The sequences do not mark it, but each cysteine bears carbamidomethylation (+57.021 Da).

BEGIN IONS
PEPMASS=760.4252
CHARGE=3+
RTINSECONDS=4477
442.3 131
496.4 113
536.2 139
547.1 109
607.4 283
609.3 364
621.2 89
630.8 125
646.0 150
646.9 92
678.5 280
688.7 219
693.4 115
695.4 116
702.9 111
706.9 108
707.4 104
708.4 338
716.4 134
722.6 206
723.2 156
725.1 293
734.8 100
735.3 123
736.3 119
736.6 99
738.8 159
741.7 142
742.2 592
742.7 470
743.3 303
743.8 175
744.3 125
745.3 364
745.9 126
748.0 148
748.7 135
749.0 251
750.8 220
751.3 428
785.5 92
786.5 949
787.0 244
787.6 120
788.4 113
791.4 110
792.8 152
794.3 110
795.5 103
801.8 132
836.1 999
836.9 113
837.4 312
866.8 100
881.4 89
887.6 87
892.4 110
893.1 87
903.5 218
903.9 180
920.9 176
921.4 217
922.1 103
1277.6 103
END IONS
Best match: [Gln->pyro-Glu]-QTLLGLVAPPELVEELKSTMK
Certainty: 0.90
Formula: C103H175N23O32S | Theoretical neutral mass: 2278.2494 Da | Precursor mass error: +1.9 ppm | Matched intensity: 30% | Backbone bonds with an ion: 7 of 20 | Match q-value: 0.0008 | Residues the ladder does not order: Q1-L4, P9-E14, L16-K21
Fragment ions:
mz,ion
496.4,b5
609.3,b6
707.4,y6
708.4,b7
722.6,b14²⁺
751.3,y13²⁺
786.5,y14²⁺
836.1,y15²⁺
892.4,y16²⁺
921.4,y17²⁺

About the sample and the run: The biological material was derived from Arabidopsis thaliana. Experimental condition: strain: Col-0; material: seedlings; time: 12 days growth; extract: Strep-Tactin affinity purification of TST-AGO1 complexes. Digestion of the proteins employed trypsin. Spectra from Orbitrap Fusion, fragmentation method CID. Fragments were measured at unit resolution, so match them within 0.5 m/z.